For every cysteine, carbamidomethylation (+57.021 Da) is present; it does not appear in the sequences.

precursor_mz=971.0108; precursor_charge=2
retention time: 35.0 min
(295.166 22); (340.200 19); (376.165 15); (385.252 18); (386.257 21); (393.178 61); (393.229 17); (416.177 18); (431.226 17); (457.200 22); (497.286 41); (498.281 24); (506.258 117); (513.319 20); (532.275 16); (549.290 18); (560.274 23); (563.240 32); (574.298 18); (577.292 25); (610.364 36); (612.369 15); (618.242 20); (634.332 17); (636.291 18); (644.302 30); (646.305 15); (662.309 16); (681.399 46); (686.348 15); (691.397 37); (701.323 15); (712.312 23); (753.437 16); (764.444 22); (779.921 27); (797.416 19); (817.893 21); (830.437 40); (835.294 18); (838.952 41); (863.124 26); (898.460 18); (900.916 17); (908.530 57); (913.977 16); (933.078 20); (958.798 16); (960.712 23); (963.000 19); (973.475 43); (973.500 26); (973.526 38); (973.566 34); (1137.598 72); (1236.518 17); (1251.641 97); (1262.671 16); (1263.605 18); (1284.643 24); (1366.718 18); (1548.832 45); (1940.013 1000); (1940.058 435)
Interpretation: TYQLALNNDGVAALHGGVK
Match probability: 99%
Lower-ranked matches: none
Molecular formula: C85H137N25O27
Share of listed intensity explained: 23%
Bond coverage: 10 of 18
Protein: Aldose 1-epimerase (CCNA_01485, A0A0H3C7G5)
Location: 114-132
Protein's organism: Caulobacter vibrioides
Neutral mass: 1940.007 Da
Order taken from the database: T1-Y2, N8-D9, G10-A12, H15-K19
Assignments:
(295.166 22) [unassigned]; (340.200 19) [unassigned]; (376.165 15) [unassigned]; (385.252 18) [unassigned]; (386.257 21) [unassigned]; (393.178 61) [b3]; (393.229 17) [unassigned]; (416.177 18) [unassigned]; (431.226 17) [unassigned]; (457.200 22) [internal LNND]; (497.286 41) [y5]; (498.281 24) [unassigned]; (506.258 117) [b4]; (513.319 20) [unassigned]; (532.275 16) [unassigned]; (549.290 18) [unassigned]; (560.274 23) [b5-NH3]; (563.240 32) [unassigned]; (574.298 18) [unassigned]; (577.292 25) [b5]; (610.364 36) [y6]; (612.369 15) [unassigned]; (618.242 20) [unassigned]; (634.332 17) [unassigned]; (636.291 18) [unassigned]; (644.302 30) [unassigned]; (646.305 15) [unassigned]; (662.309 16) [unassigned]; (681.399 46) [y7]; (686.348 15) [unassigned]; (691.397 37) [unassigned]; (701.323 15) [unassigned]; (712.312 23) [unassigned]; (753.437 16) [unassigned]; (764.444 22) [unassigned]; (779.921 27) [unassigned]; (797.416 19) [unassigned]; (817.893 21) [unassigned]; (830.437 40) [y17-NH3++]; (835.294 18) [unassigned]; (838.952 41) [y17++]; (863.124 26) [unassigned]; (898.460 18) [unassigned]; (900.916 17) [unassigned]; (908.530 57) [y10]; (913.977 16) [unassigned]; (933.078 20) [unassigned]; (958.798 16) [unassigned]; (960.712 23) [unassigned]; (963.000 19) [unassigned]; (973.475 43) [unassigned]; (973.500 26) [unassigned]; (973.526 38) [unassigned]; (973.566 34) [unassigned]; (1137.598 72) [y12]; (1236.518 17) [unassigned]; (1251.641 97) [y13]; (1262.671 16) [unassigned]; (1263.605 18) [unassigned]; (1284.643 24) [unassigned]; (1366.718 18) [unassigned]; (1548.832 45) [y16]; (1940.013 1000) [unassigned]; (1940.058 435) [unassigned]

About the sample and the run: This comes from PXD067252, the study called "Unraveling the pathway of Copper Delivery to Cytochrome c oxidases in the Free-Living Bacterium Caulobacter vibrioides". The material is from Caulobacter vibrioides NA1000. Digestion enzyme: trypsin. Source instrument: timsTOF Pro.